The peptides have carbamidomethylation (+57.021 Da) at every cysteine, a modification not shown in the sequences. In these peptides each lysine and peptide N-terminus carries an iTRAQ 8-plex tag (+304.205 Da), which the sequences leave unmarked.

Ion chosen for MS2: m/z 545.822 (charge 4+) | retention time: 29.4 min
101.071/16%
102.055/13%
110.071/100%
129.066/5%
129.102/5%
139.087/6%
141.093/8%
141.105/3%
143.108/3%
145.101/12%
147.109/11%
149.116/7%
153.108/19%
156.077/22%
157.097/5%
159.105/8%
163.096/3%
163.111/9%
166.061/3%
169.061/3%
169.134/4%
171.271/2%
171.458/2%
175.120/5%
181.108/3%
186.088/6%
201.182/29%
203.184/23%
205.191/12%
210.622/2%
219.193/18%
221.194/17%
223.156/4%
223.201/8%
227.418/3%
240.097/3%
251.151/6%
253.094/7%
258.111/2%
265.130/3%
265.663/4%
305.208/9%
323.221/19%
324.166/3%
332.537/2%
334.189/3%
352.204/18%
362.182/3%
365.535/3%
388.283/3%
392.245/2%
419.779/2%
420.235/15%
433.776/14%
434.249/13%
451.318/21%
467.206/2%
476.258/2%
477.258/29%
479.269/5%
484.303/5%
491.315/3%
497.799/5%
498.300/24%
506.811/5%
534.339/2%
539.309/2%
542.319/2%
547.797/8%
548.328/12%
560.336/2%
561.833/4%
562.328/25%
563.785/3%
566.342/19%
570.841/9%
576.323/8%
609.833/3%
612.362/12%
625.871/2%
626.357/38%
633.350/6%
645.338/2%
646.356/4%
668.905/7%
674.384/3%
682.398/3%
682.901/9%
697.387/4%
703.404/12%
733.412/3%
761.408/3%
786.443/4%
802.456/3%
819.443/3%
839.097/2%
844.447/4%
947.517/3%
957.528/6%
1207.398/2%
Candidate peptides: {"EKEQQLLHDK": 0.99}
Modified residues: only the fixed ones; Chemical formula: C75[13C]21H162N25[15N]3O28; Explained intensity: 39%; Cleavages seen: 9 of 9; Residues the ladder does not order: none
Fragment annotation:
| m/z | ion |
|---|---|
| 451.318 | y1 |
| 566.342 | y2 |
| 703.404 | y3 |
| 352.204 | y3++ |
| 434.249 | b1 |
| 433.776 | b2++ |
| 498.300 | b3++ |
| 562.328 | b4++ |
| 626.357 | b5++ |
| 682.901 | b6++ |
| 548.328 | y2-H2O |
| 674.384 | b6-NH3++ |
| 101.071 | immonium Q |
| 102.055 | immonium E |
| 110.071 | immonium H |

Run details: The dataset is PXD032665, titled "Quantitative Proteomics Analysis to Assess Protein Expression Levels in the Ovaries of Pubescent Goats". The sample under study is from Capra hircus. Experimental condition: strain: Anhui white goat; material: ovary; itraq mix: prepubertal and pubertal ovaries. Digestion was done with trypsin. For these measurements the instrument was Q Exactive HF.